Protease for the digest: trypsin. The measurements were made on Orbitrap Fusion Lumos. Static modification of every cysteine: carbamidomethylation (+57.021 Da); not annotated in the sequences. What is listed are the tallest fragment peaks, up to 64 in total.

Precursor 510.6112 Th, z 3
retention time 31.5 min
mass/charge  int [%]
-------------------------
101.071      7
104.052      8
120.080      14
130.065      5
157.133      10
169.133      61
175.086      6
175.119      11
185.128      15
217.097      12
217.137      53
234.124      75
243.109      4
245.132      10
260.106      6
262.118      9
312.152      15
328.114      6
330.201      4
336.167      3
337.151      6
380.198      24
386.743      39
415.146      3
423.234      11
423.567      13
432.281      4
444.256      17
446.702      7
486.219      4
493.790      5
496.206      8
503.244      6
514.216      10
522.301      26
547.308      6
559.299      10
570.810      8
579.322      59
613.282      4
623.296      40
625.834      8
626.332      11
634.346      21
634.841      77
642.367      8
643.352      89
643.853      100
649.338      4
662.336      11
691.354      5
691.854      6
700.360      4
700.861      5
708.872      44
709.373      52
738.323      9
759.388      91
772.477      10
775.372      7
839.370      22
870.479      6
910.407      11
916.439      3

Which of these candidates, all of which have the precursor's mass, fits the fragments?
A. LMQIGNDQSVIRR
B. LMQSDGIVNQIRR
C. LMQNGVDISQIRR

Answer: C, LMQNGVDISQIRR. Matching b and y ions: 5 for A, 5 for B and 11 for C.

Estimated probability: 99%
Peak assignments: imm Q 101.071, imm M 104.052, y1 175.119, a2 217.137, internal QN 243.109, b2 245.132, internal MQ 260.106, y5^2 330.201, y6^2 386.743, y7^2 444.256, y8^2 493.790, y9^2 522.301, y10-NH3^2 570.810, y10^2 579.322, y11-H2O^2 634.346, y11-NH3^2 634.841, y5-NH3 642.367, y11^2 643.352, y11^2 13C 643.853, y12-NH3^2 700.360, y12-NH3^2 13C 700.861, y12^2 708.872, y12^2 13C 709.373, y6 772.477, y7-NH3 870.479
Likely also present: NFPDDSVVK (2+, m/z 510.75): b2 262.118, y4 432.281, y5 547.308, y6 662.336, y7 759.388